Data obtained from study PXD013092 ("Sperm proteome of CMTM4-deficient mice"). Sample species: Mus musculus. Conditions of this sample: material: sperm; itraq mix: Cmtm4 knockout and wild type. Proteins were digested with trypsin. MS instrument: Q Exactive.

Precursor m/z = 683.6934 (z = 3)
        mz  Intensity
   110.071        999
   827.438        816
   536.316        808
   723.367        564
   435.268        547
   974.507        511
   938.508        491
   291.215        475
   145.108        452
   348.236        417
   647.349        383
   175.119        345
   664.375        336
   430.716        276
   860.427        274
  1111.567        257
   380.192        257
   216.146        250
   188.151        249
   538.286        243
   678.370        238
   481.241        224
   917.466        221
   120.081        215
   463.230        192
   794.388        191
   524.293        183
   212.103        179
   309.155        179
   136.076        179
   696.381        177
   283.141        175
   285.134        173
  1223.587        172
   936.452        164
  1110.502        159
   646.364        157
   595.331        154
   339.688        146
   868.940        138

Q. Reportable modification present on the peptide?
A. Yes, namely an iTRAQ 4-plex tag on the N-terminus and an iTRAQ 4-plex tag on K16.

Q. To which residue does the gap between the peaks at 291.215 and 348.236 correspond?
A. The gap amounts to 57.021; the matching residue is glycine (G) at residue mass 57.021.

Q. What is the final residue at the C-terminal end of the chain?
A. Lysine (K).

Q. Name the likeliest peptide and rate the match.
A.
1. [iTRAQ4plex]-APPNATLEHFYQTSGK[iTRAQ4plex] (prob. 99%)

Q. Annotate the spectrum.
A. 110.071: immonium H, 120.081: immonium F, 136.076: immonium Y, 145.108: intact tag, 188.151: a1, 212.103: internal PN, 216.146: b1, 283.141: internal PNA, 285.134: internal HF, 291.215: y1, 309.155: internal PPN, 348.236: y2, 380.192: internal LEH, 435.268: y3, 481.241: internal TLEH, 524.293: b4, 536.316: y4, 538.286: b9++, 595.331: b5, 646.364: y5-H2O, 647.349: y5-NH3, 664.375: y5, 678.370: b6-H2O, 696.381: b6, 827.438: y6, 860.427: y14-NH3++, 868.940: y14++, 917.466: y15++, 938.508: b8, 974.507: y7, 1111.567: y8, 1223.587: y9-NH3

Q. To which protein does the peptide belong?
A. Ceramide synthase 2 (Cers2, Q924Z4), residues 78 to 93.

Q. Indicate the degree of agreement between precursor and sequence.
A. Theoretical m/z 683.6930; mass error +0.6 ppm.

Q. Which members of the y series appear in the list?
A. y1, y2, y3, y4, y5, y6, y7, y8, y14 and y15.

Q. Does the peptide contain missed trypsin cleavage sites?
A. No, none.